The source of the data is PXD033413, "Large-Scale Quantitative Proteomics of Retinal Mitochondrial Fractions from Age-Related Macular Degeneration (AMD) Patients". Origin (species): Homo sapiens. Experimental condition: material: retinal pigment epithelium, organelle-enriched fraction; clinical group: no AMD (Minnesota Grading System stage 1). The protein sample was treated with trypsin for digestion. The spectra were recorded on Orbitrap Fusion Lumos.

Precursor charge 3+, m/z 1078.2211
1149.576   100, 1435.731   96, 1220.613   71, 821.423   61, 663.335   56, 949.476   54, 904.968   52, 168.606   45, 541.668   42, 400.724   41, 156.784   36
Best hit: RGSPTPGTRSC(cam)LAPSLGLFGASLTMATEVAAR
Confidence in the match: 0.60
Annotation: 904.968 is b18++; 949.476 is y9; 1149.576 is y11; 1220.613 is y12